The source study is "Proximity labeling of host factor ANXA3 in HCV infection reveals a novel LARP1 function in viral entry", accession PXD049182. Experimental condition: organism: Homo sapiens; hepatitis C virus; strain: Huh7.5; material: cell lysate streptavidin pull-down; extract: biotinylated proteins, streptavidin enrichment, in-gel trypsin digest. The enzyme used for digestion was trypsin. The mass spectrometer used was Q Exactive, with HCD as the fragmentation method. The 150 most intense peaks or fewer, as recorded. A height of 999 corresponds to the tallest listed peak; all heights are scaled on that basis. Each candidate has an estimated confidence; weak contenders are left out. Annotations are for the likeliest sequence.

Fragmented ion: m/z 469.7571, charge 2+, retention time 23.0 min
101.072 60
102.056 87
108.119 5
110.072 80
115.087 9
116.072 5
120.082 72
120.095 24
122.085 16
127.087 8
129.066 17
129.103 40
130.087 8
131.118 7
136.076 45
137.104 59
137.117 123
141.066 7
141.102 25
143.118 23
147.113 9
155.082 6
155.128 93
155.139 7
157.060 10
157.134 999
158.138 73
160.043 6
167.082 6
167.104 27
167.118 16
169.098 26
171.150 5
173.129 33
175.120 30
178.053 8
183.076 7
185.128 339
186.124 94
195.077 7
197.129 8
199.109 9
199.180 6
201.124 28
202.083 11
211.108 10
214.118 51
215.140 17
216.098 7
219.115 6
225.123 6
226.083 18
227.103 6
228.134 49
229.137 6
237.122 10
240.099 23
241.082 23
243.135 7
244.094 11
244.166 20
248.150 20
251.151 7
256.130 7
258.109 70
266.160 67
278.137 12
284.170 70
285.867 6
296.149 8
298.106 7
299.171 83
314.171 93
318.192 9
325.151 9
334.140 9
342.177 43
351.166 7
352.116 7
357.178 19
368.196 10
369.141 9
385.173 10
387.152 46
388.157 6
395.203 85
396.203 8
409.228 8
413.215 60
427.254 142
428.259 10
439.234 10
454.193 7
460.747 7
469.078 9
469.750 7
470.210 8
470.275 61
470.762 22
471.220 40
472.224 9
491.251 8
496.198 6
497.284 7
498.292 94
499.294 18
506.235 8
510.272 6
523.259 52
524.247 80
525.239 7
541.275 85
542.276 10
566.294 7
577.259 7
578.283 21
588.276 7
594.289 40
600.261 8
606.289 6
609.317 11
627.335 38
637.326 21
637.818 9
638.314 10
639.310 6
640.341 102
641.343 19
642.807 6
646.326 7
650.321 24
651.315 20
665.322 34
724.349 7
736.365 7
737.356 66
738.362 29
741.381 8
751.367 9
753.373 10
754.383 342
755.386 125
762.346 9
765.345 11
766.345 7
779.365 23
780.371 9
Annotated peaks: 101.072 [imm Q], 102.056 [imm E], 137.117 [y1-H2O], 155.128 [y1], 157.134 [a2], 158.138 [a2+i], 167.118 [b2-H2O], 185.128 [b2], 186.124 [internal-NV-CO], 214.118 [internal-NV], 228.134 [internal-IN], 229.137 [internal-IN+i], 240.099 [internal-QE-H2O], 258.109 [internal-QE], 266.160 [y2-H2O], 284.170 [y2], 299.171 [b3], 342.177 [internal-NVQ], 357.178 [internal-VQE], 369.141 [internal-QEE-H2O], 387.152 [internal-QEE], 388.157 [internal-QEE+i], 395.203 [y3-H2O], 396.203 [y3-H2O+i], 413.215 [y3], 460.747 [precursor-H2O^2], 471.220 [internal-NVQE], 472.224 [internal-NVQE+i], 523.259 [y4-H2O], 524.247 [y4-NH3], 541.275 [y4], 542.276 [y4+i], 637.326 [b6-H2O], 638.314 [b6-NH3], 640.341 [y5], 641.343 [y5+i], 736.365 [y6-H2O], 737.356 [y6-NH3], 738.362 [y6-NH3+i], 754.383 [y6], 755.386 [y6+i]
Interpretation: AINVQEEK(+8) [almost certain, 99%]
Mods: a heavy SILAC label on K8
Elemental formula: C33[13C]6H67N9[15N]2O15
Calculated monoisotopic mass: 937.4960 Da
Precursor mass error: +3.9 ppm
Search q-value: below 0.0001
Protein: Spectrin alpha chain, non-erythrocytic 1 (SPTAN1, Q13813)
Residues: 1493-1500